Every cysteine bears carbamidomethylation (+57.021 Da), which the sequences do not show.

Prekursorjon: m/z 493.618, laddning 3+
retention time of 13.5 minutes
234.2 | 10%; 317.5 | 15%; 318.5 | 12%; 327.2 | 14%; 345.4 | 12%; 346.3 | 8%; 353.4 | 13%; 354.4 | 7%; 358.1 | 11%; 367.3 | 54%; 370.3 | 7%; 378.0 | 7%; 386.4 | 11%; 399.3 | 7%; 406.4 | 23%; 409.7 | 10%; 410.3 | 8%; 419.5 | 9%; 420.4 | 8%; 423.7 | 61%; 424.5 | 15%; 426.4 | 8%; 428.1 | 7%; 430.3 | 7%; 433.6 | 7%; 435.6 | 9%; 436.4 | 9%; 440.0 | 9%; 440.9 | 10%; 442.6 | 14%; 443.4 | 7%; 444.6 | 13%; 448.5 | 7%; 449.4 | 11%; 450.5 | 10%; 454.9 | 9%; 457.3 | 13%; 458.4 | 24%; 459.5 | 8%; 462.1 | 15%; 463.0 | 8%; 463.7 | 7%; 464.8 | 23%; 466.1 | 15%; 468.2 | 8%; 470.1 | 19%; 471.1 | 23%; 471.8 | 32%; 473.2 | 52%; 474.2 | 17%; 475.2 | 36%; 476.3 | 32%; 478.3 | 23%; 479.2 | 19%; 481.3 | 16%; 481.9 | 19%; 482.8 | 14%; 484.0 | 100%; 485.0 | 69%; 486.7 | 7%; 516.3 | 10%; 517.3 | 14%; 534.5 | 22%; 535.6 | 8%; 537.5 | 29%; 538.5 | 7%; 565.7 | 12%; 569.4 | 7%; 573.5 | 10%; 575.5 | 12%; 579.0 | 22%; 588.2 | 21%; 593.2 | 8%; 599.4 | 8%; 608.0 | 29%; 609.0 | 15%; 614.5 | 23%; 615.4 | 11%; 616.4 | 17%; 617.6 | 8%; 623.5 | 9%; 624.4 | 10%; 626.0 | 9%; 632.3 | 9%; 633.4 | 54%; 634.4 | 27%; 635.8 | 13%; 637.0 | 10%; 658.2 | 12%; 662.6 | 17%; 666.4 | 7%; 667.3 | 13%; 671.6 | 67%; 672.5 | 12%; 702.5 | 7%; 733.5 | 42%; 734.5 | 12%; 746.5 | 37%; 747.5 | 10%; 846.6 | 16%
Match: HARPATVLVQTASK 99%
Formula: C64H111N21O19; Monoisotopic mass: 1477.8365 Da; Share of listed intensity explained: 28%; Bonds covered: 6 of 13; Taxon: Bacillus subtilis; Residues whose order the peaks leave open: A2-V7, V9-Q10, S13-K14
Fragment matches: 234.2 [y2] | 367.3 [b7++] | 406.4 [y4] | 423.7 [y8++ or b8++] | 516.3 [b5-NH3 or y5-H2O] | 517.3 [y5-NH3] | 537.5 [b10++] | 588.2 [b11++] | 616.4 [b6-H2O or y6-NH3] | 623.5 [b12++] | 633.4 [y6] | 671.6 [y13++] | 733.5 [b7] | 734.5 [b7 13C] | 746.5 [y7] | 747.5 [y7 13C] | 846.6 [b8]

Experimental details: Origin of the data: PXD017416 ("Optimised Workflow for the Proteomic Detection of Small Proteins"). The analysed material came from Bacillus subtilis subsp. subtilis str. 168. Digested with trypsin. Method used for fragmentation: CID. Expect fragment mass errors of up to 0.5 m/z.